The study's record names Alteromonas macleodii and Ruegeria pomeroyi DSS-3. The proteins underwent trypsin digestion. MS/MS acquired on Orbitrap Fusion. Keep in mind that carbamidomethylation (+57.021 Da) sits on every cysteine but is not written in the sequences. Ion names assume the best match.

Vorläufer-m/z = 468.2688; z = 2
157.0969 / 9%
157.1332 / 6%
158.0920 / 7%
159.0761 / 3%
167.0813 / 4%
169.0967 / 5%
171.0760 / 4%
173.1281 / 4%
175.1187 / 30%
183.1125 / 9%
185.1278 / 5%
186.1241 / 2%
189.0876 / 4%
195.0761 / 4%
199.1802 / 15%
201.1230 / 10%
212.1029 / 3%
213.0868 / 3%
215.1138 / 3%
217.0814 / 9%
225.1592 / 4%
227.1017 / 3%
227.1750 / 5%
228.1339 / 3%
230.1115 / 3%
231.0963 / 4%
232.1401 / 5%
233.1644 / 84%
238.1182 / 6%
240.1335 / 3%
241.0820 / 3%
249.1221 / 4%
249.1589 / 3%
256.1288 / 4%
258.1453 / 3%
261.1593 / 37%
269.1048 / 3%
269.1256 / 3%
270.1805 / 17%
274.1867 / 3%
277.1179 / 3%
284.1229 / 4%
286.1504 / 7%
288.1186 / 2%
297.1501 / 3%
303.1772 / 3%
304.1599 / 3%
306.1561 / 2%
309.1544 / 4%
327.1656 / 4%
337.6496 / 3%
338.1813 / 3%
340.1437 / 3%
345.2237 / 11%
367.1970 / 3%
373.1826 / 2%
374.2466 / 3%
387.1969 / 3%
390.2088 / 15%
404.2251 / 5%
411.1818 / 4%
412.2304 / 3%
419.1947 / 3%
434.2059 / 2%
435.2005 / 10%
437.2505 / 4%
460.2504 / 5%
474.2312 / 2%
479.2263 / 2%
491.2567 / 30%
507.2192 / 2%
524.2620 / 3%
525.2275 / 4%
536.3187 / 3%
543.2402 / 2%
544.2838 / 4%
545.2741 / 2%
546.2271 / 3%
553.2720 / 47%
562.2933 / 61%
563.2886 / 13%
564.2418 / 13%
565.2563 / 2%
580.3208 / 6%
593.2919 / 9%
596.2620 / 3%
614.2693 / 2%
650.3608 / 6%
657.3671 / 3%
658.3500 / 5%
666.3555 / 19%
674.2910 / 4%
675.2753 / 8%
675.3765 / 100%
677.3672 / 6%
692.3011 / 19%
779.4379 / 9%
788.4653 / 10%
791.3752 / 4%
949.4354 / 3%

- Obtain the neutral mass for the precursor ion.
  934.523 Da, calculated as (m/z − 1.00728) × 2.

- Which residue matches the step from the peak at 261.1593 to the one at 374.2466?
  It works out to 113.0873, which fits leucine or isoleucine (L/I) (residue mass 113.0841).

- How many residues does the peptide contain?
  8 amino acid residues.

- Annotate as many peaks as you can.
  {"175.1187": "y(1)", "303.1772": "y(2)", "404.2251": "y(3)", "491.2567": "y(4)", "562.2933": "y(5)", "675.3765": "y(6)", "788.4653": "y(7)", "261.1593": "b(2)", "374.2466": "b(3)", "158.0920": "y(1)-NH3", "286.1504": "y(2)-NH3", "387.1969": "y(3)-NH3", "474.2312": "y(4)-NH3", "544.2838": "y(5)-H2O", "657.3671": "y(6)-H2O", "658.3500": "y(6)-NH3", "233.1644": "a(2)", "157.1332": "int. LA-CO", "159.0761": "int. AS", "171.0760": "int. ST-H2O", "185.1278": "int. LA", "189.0876": "int. ST", "199.1802": "int. LL-CO", "212.1029": "int. TQ-H2O", "227.1750": "int. LL", "230.1115": "int. TQ"}

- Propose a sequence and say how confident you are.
  FLLASTQR
Reliability: 0.99